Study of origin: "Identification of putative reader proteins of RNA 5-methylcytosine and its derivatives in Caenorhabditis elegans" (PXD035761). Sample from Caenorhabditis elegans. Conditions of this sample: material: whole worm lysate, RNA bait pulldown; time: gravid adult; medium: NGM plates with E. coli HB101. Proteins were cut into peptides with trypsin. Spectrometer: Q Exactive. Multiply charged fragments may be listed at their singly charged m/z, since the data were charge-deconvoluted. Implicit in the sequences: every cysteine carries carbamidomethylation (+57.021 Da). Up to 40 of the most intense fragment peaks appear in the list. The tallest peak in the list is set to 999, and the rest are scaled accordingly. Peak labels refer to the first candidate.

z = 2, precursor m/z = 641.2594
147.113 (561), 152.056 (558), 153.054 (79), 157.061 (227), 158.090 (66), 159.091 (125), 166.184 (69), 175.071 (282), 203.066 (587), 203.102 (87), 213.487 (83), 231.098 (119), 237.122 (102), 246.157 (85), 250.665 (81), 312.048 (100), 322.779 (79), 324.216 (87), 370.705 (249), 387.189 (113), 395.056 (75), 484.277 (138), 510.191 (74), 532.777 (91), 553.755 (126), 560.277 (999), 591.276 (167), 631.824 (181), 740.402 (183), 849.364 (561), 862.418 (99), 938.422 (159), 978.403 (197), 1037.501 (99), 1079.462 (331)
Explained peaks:
* 147.11 = y1
* 159.09 = Imm-W
* 175.07 = a2
* 203.07 = b2
* 203.10 = TE-CO internal
* 231.10 = TE internal
* 387.19 = y3-H2O
* 591.28 = y4
* 849.36 = y6
* 978.40 = y7
* 1079.46 = y8
Putative IDs:
- SDTEEEWEEK, 99%
Modified residues: none
Monoisotopic mass: 1280.5045 Da
Share of listed intensity explained: 43%
Cleavages seen: 5 of 9
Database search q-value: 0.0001
From protein: NF-kappa-B-activating protein C-terminal domain-containing protein (let-504, Q966L6)
Species: Caenorhabditis elegans
Measured neutral mass: 1280.504 Da